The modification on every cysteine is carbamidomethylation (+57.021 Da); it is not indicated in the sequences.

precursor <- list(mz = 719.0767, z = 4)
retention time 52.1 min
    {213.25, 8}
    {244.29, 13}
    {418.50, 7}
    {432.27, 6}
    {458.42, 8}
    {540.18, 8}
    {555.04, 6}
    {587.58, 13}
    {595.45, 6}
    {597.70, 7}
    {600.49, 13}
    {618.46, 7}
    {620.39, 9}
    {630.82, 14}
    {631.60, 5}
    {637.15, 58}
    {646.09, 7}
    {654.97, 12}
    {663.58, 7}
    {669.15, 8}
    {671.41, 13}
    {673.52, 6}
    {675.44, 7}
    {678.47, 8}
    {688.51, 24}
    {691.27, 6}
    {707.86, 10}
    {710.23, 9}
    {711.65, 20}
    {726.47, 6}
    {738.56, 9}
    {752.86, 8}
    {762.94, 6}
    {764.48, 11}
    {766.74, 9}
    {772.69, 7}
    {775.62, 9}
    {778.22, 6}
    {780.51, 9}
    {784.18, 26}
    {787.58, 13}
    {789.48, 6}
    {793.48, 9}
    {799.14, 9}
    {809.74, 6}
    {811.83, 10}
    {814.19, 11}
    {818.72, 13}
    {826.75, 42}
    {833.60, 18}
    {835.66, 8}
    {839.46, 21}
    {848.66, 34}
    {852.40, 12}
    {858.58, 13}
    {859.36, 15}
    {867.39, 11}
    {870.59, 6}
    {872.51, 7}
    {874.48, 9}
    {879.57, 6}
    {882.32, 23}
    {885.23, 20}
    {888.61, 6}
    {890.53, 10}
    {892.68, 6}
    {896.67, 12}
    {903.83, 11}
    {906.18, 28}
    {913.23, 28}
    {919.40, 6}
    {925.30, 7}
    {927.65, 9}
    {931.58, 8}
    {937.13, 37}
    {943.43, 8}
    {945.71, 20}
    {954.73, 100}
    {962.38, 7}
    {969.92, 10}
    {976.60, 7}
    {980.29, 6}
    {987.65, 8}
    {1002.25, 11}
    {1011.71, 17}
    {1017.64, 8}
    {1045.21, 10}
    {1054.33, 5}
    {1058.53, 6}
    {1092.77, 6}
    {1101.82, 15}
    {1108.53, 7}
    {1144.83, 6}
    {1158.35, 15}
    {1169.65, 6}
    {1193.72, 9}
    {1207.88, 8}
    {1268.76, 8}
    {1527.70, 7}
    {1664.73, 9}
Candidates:
  ASVCAEAYNPDEEEDDIESRVIHPK [very strong]
Modified residues: only the fixed ones
Calculated mass: 2872.2821 Da
Matched intensity: 23%
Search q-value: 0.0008
Species: Pogona vitticeps
Measured neutral mass: 2872.278 Da
Stretches of unproven order: A1-E6, A7-Y8, N9-P10, E13-D15, D16-H23, P24-K25
Peaks accounted for:
* 244.29 = y2
* 671.41 = b7-H2O
* 752.86 = y19^3+
* 784.18 = y13^2+
* 839.46 = y14-H2O^2+
* 848.66 = y14^2+
* 852.40 = b8
* 906.18 = y15^2+
* 954.73 = y16^2+ or b17^2+
* 1011.71 = y17^2+
* 1193.72 = y10

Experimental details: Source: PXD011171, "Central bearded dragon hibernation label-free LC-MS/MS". Origin (species): Pogona vitticeps. Protease: trypsin. MS instrument: Orbitrap Fusion Lumos. Fragment tolerance: 0.5 m/z.